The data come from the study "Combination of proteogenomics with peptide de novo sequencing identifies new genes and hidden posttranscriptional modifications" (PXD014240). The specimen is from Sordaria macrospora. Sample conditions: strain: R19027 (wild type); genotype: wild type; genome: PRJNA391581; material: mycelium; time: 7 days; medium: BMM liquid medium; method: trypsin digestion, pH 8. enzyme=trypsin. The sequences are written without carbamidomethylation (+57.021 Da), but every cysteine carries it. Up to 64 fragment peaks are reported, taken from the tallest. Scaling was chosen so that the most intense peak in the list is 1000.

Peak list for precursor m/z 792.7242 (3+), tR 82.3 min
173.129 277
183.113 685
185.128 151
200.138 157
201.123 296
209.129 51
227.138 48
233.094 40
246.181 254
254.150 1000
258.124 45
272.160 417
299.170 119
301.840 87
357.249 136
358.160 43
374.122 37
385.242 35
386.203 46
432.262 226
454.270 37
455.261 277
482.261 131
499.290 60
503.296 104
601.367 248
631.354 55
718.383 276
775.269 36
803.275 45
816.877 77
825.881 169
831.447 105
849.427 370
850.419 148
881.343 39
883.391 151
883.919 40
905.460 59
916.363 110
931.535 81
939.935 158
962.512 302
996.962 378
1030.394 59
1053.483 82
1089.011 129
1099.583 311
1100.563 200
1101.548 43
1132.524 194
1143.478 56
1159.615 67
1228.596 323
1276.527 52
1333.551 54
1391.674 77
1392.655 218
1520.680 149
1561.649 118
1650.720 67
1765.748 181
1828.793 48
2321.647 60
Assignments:
246.18: y2+ +VK
432.26: y3+ +W
503.30: y4+ +A
631.35: y5+ +Q
718.38: y6+ +S
849.43: y7+ +M
962.51: y8+ +L
1099.58: y9+ +H
1228.60: y10+ +E
1391.67: y11+ +Y
201.12: b2+ +IS
272.16: b3+ +A
385.24: b4+ +I
499.29: b5+ +N
816.88: y13-NH3++
183.11: b2-H2O+
254.15: b3-H2O+
482.26: b5-NH3+
173.13: a2+
357.25: a4+
185.13: int. AI
258.12: int. AW
299.17: int. AIN
358.16: int. LDE
374.12: int. DEE
386.20: int. SAIN
Candidates: {"ISAINLDEEYEHLMSQAWVK": "99%"}
Mods: none | Share of listed intensity explained: 58% | Bond coverage: 14 of 19 | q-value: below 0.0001 | Protein: N-acetyltransferase domain-containing protein (SMACR_01258, A0A8S8ZUM6) | Position in protein: 265-284 | Order not fixed by the main ion series: I1-S2, L6-E9, V19-K20